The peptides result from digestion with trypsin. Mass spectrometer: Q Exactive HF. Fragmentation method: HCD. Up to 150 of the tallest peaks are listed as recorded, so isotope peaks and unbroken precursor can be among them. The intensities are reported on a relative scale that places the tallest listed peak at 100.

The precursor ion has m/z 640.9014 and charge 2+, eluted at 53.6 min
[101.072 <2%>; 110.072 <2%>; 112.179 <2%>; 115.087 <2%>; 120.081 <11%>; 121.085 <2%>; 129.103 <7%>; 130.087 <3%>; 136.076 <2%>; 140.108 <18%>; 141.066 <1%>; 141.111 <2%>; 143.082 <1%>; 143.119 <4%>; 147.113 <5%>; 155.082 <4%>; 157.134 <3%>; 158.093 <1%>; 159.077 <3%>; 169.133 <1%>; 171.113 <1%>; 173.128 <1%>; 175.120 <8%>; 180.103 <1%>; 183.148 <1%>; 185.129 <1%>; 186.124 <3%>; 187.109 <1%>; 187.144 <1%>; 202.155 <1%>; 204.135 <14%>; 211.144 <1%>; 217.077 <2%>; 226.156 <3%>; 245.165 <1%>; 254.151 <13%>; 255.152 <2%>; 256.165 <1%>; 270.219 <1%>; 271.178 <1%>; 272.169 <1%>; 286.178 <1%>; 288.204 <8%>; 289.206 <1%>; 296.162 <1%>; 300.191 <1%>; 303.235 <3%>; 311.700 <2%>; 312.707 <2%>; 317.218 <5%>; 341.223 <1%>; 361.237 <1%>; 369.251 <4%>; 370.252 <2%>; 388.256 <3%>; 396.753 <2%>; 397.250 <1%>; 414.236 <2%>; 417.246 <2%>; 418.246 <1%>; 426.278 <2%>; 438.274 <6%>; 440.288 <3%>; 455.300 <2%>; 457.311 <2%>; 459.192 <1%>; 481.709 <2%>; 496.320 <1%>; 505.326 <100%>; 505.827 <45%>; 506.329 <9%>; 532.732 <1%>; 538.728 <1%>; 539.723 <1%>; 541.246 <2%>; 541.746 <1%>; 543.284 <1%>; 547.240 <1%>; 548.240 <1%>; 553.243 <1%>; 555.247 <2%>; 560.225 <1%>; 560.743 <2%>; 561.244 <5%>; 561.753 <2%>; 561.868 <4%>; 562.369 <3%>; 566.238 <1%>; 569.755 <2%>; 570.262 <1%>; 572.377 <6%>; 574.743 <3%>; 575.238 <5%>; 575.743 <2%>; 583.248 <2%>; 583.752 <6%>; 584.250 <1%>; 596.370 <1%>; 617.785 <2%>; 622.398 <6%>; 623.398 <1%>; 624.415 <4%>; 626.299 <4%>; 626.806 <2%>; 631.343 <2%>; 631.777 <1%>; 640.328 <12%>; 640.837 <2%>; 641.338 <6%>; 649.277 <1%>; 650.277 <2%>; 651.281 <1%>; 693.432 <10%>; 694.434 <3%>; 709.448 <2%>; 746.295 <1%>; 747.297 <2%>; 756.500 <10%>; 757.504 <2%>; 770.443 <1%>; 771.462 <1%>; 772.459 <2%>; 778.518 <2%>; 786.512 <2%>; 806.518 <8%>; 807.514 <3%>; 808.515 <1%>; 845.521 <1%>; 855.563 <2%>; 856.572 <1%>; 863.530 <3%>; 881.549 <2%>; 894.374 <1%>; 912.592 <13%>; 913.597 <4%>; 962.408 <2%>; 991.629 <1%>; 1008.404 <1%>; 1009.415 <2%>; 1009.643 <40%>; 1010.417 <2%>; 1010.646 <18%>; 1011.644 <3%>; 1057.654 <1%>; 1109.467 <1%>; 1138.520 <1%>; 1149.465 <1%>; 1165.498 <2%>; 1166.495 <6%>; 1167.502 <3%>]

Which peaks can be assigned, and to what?
147.113 (y1 +K); 204.135 (y2 +G); 317.218 (y3 +L); 388.256 (y4 +A); 572.377 (y5 +K[+56.0262]); 756.500 (y6 +K[+56.0262]); 855.563 (y7 +V); 912.592 (y8 +G); 1009.643 (y9 +P); 505.326 (y9^2); 561.868 (y10^2 +L); 159.077 (b2 +AS); 129.103 (y1-H2O); 130.087 (y1-NH3); 186.124 (y2-H2O); 187.109 (y2-NH3); 300.191 (y3-NH3); 141.066 (b2-H2O); 254.151 (b3-H2O); 438.274 (b8-H2O^2); 143.119 (internal-LG-CO); 155.082 (internal-PG); 157.134 (internal-AL-CO); 171.113 (internal-LG); 183.148 (internal-LP-CO); 185.129 (internal-AL); 211.144 (internal-LP); 256.165 (internal-K[+56.0262]A); 369.251 (internal-K[+56.0262]K[+56.0262]); 440.288 (internal-K[+56.0262]K[+56.0262]A); 622.398 (internal-PGVK[+56.0262]K[+56.0262]); 693.432 (internal-PGVK[+56.0262]K[+56.0262]A); 255.152 (b3-H2O 13C); 370.252 (internal-K[+56.0262]K[+56.0262] 13C); 505.827 (y9^2 13C); 506.329 (y9^2 13C2); 562.369 (y10^2 13C); 623.398 (internal-PGVK[+56.0262]K[+56.0262] 13C); 694.434 (internal-PGVK[+56.0262]K[+56.0262]A 13C); 757.504 (y6 13C); 856.572 (y7 13C); 913.597 (y8 13C); 1010.646 (y9 13C); 1011.644 (y9 13C2)

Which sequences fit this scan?
ASLPGVK[+56.0262]K[+56.0262]ALGK (fairly high)

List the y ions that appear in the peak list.
y1, y2, y3, y4, y5, y6, y7, y8, y9 and y10.

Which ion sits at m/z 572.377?
The identity of the m/z 572.377 peak is y5: the last 5 residues (KALGK), charge 1+.

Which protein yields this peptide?
Elongation factor 1-beta (EEF1B2, P24534), residues 67 to 78.